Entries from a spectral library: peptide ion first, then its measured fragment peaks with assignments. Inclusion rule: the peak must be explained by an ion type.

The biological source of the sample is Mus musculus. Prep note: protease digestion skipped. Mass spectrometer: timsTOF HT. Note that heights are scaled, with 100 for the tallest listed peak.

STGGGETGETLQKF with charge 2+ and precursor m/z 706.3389
294.179(100.00) <y2>
697.833(92.74) <precursor-NH3 2+>
636.370(71.16) <y5>
822.431(68.58) <y7>
923.480(54.65) <y8>
697.333(53.25) <precursor-H2O 2+>
572.232(50.68) <b7-H2O>
1223.591(50.68) <y12>
612.300(46.03) <y12 2+>
662.824(34.42) <y13 2+>
535.325(32.07) <y4>
422.238(31.84) <y3>
228.096(27.20) <b3-H2O>
370.244(27.20) <int. LQK>
242.152(26.96) <int. LQ>
758.287(24.87) <b9-H2O>
990.440(23.71) <b11>
489.193(22.09) <b6>
603.293(22.09) <y12-H2O 2+>
906.458(21.85) <y8-NH3>
574.782(21.39) <y11-H2O 2+>
877.357(20.69) <b10>
1118.481(18.14) <b12>
389.167(15.80) <int. TGET>
461.202(15.80) <a6>
Assignment confidence: firm, 99%

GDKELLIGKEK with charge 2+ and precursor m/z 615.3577
800.521(100.00) <y7>
461.273(94.39) <y4>
687.439(82.25) <y6>
656.366(65.12) <b6>
606.355(50.49) <precursor-H2O 2+>
529.335(45.19) <y9 2+>
929.562(43.93) <y8>
543.283(37.72) <b5>
574.355(37.72) <y5>
525.267(33.96) <b5-H2O>
769.444(25.25) <b7>
465.290(24.61) <y8 2+>
751.440(22.44) <b7-H2O>
344.223(21.81) <y6 2+>
782.517(21.81) <y7-H2O>
412.179(20.25) <b4-H2O>
542.309(20.25) <b10 2+>
520.328(16.82) <y9-H2O 2+>
404.258(16.20) <y3>
1083.609(15.27) <b10>
430.196(13.71) <b4>
Assignment confidence: firm, 99%

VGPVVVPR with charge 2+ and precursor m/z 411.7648
470.309(100.00) <y4>
569.380(49.07) <y5>
371.241(26.59) <y3>
333.718(21.81) <y6 2+>
723.452(20.25) <y7>
666.428(18.46) <y6>
272.169(7.35) <y2>
254.148(5.20) <b3>
354.210(4.49) <y3-NH3>
452.283(3.99) <b5>
255.141(2.97) <y2-NH3>
325.222(2.90) <a4>
353.224(2.72) <b4>
395.263(2.19) <int. PVVV>
Assignment confidence: firm, 99%

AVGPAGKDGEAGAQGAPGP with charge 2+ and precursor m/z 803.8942
270.143(100.00) <y3>
1337.640(35.13) <b16>
718.844(14.47) <y17 2+>
794.887(12.30) <precursor-H2O 2+>
634.307(11.76) <b15 2+ M+1>
633.806(11.52) <b15 2+>
746.362(9.72) <b18 2+>
669.322(7.65) <b16 2+>
526.262(7.32) <y6>
1209.589(6.60) <b14>
625.301(4.40) <b15-NH3 2+>
660.314(4.10) <b16-H2O 2+>
398.198(3.73) <y5>
605.290(3.39) <b14 2+>
690.332(3.35) <y16 2+>
882.433(3.08) <b10>
283.141(2.71) <int. GPAG>
708.848(2.68) <b17-H2O 2+>
541.262(2.54) <b13 2+>
717.854(2.27) <b17 2+>
323.169(2.10) <y4-H2O>
1379.652(2.10) <y16>
737.358(2.03) <b18-H2O 2+>
Assignment confidence: firm, 99%